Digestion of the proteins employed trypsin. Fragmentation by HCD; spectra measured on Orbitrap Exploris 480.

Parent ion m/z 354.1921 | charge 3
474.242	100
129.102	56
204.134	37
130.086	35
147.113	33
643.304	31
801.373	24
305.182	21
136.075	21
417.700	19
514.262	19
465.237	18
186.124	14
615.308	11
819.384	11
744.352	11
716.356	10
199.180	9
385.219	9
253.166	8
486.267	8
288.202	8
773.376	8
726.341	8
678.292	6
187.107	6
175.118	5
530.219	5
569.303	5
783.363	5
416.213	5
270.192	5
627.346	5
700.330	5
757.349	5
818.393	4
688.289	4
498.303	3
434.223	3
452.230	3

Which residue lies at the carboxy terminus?
Lysine (K)

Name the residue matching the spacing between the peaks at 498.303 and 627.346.
That is a gap of 129.043, so it matches glutamate (E) (residue mass 129.043).

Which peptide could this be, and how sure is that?
ILRDEETGK
Probability correct: 99%

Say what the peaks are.
129.102: y1-H2O; 130.086: y1-NH3; 147.113: y1; 186.124: y2-H2O; 187.107: y2-NH3; 199.180: a2; 204.134: y2; 270.192: LR internal; 305.182: y3; 385.219: LRD internal; 416.213: y4-H2O; 417.700: y7²⁺; 434.223: y4; 465.237: y8-H2O²⁺; 474.242: y8²⁺; 498.303: b4; 514.262: LRDE internal; 530.219: RDEE internal; 627.346: b5; 678.292: y6